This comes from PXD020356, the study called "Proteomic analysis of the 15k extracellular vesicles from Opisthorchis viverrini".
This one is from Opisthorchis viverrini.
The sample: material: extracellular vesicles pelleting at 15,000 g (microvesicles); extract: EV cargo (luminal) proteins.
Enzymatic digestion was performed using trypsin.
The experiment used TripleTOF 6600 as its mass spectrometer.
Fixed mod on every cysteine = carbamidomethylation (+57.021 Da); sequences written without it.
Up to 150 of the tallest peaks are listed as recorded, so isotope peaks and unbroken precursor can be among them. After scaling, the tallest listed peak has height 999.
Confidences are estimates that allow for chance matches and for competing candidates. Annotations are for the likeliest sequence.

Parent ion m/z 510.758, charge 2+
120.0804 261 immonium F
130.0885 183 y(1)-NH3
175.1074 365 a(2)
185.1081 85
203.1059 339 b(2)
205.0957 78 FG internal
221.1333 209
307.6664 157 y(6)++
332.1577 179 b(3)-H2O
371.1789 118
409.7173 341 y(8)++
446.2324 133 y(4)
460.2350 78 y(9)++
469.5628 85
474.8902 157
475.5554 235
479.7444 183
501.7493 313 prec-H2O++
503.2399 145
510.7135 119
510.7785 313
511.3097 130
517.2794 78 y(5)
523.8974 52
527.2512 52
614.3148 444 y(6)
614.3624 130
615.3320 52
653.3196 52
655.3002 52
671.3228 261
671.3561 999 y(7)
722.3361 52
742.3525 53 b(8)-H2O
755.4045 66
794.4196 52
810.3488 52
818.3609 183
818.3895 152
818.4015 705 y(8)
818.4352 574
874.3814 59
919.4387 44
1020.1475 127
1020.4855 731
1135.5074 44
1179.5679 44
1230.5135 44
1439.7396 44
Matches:
#1 TTFGPAGQNK | almost certain, 99%
Intensity explained: 50%
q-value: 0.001
From protein: Uncharacterized protein (X801_02158, A0A1S8X5H4)
Position in protein: 45-54
Organism: Opisthorchis viverrini